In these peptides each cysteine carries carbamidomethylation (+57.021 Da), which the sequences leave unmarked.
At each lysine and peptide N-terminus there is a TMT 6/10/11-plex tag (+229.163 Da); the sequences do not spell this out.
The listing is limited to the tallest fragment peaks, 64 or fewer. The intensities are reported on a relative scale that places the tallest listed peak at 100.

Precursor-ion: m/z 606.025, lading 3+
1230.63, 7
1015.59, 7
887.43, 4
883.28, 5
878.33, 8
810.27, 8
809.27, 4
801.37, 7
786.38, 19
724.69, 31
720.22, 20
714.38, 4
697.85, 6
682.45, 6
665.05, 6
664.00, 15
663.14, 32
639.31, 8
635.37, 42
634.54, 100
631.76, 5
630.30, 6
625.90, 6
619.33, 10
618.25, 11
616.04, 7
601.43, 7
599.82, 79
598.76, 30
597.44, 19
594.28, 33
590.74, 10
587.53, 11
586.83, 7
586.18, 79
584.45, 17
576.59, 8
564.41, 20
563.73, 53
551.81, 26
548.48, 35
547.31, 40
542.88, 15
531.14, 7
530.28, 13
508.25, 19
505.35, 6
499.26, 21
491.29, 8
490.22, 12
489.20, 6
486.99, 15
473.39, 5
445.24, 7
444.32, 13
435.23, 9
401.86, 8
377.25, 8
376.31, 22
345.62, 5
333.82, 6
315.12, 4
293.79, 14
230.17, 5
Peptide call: LSDLQTQSQPLK
Chance of being right: 99%
Other contenders: none
Calculated monoisotopic mass: 1815.0508 Da | Matched intensity: 35% | Bonds covered: 7 of 11 | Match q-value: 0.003 | Protein match: Cyclin-dependent kinase-like 5 (Cdkl5, Q3UTQ8) | Measured neutral mass: 1815.053 Da
Interpreted peaks:
1230.63, 7 = b9
1015.59, 7 = b7
887.43, 4 = b6
883.28, 5 = unassigned
878.33, 8 = unassigned
810.27, 8 = unassigned
809.27, 4 = unassigned
801.37, 7 = y5
786.38, 19 = b5
724.69, 31 = unassigned
720.22, 20 = unassigned
714.38, 4 = y4
697.85, 6 = unassigned
682.45, 6 = unassigned
665.05, 6 = unassigned
664.00, 15 = unassigned
663.14, 32 = unassigned
639.31, 8 = unassigned
635.37, 42 = unassigned
634.54, 100 = unassigned
631.76, 5 = unassigned
630.30, 6 = a4
625.90, 6 = unassigned
619.33, 10 = unassigned
618.25, 11 = unassigned
616.04, 7 = b9 2+
601.43, 7 = unassigned
599.82, 79 = parent-H2O 3+
598.76, 30 = unassigned
597.44, 19 = unassigned
594.28, 33 = unassigned
590.74, 10 = unassigned
587.53, 11 = unassigned
586.83, 7 = unassigned
586.18, 79 = y3
584.45, 17 = unassigned
576.59, 8 = unassigned
564.41, 20 = unassigned
563.73, 53 = unassigned
551.81, 26 = b8 2+
548.48, 35 = unassigned
547.31, 40 = unassigned
542.88, 15 = b8-H2O 2+
531.14, 7 = unassigned
530.28, 13 = unassigned
508.25, 19 = b7 2+
505.35, 6 = unassigned
499.26, 21 = b7-H2O 2+
491.29, 8 = unassigned
490.22, 12 = unassigned
489.20, 6 = y2
486.99, 15 = unassigned
473.39, 5 = unassigned
445.24, 7 = unassigned
444.32, 13 = b6 2+
435.23, 9 = b6-H2O 2+
401.86, 8 = unassigned
377.25, 8 = y1 M+1
376.31, 22 = y1
345.62, 5 = unassigned
333.82, 6 = unassigned
315.12, 4 = a1
293.79, 14 = y3 2+
230.17, 5 = unassigned

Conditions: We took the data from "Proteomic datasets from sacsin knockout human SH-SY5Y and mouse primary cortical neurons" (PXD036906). The material is from Mus musculus. Protein digestion was performed with trypsin. How were the ions fragmented? By CID. Fragments were measured at unit resolution, so match them within 0.5 m/z.